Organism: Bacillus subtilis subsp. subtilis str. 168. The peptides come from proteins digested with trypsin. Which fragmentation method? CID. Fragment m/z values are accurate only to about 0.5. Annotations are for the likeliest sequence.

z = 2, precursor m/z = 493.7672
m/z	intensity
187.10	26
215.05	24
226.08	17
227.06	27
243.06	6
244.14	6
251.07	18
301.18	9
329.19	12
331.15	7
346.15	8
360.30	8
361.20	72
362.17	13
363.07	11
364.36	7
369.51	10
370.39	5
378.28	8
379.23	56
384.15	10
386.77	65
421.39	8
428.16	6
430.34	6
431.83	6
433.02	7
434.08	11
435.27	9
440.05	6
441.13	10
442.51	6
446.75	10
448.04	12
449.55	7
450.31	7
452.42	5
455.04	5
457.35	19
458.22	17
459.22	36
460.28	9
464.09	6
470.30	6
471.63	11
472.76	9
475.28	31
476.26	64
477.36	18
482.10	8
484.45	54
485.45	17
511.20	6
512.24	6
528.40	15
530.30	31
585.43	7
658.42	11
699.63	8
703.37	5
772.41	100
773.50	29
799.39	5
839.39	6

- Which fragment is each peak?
    362.17 y(4)
  459.22 y(5) +P
  530.30 y(6) +A
  658.42 y(7) +Q
  772.41 y(8) +N
  386.77 y(8)++
  215.05 b(2) +TI
  329.19 b(3) +N
  457.35 b(4) +Q
  528.40 b(5) +A
  511.20 b(5)-NH3
  187.10 a(2)
  301.18 a(3)
  484.45 parent-H2O++
  460.28 y(5) 13C
  773.50 y(8) 13C

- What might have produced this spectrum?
  TINQAPAGSK
Confidence: 0.99